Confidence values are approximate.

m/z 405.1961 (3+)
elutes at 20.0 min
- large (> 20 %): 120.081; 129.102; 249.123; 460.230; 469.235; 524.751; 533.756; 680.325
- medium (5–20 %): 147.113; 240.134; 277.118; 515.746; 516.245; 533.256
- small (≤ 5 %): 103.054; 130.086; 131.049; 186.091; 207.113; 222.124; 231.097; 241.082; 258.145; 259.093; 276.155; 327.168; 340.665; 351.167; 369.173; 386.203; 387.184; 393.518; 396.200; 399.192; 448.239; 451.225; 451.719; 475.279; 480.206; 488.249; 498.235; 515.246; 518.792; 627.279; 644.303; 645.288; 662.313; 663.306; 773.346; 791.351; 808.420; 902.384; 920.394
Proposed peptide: FEEKFEQEK [very high, 99%]
Mods: none
Calculated mass: 1212.5663 Da
Explained intensity: 88%
Observed mass: 1212.566 Da
Assignments: 120.081 is immonium F, 129.102 is y1-H2O, 130.086 is y1-NH3, 147.113 is y1, 231.097 is int EE-CO, 241.082 is int EE-H2O, 249.123 is a2, 258.145 is y2-H2O, 259.093 is int EE, 276.155 is y2, 277.118 is b2, 340.665 is y5^2, 386.203 is y3-H2O, 387.184 is y3-NH3, 396.200 is y6-NH3^2, 399.192 is parent-H2O^3, 460.230 is y7-H2O^2, 469.235 is y7^2, 515.246 is y4-H2O, 516.245 is b4-H2O, 524.751 is y8-H2O^2, 533.256 is y4, 533.756 is y8^2, 662.313 is y5-H2O, 680.325 is y5, 808.420 is y6

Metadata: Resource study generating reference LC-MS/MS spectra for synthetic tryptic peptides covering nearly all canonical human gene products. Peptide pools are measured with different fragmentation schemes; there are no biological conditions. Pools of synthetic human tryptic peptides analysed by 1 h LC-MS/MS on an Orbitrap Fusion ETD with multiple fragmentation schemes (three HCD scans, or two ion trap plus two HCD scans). Experimental condition: run type: standard. Frag. method: HCD. The sample consists of synthetic peptides.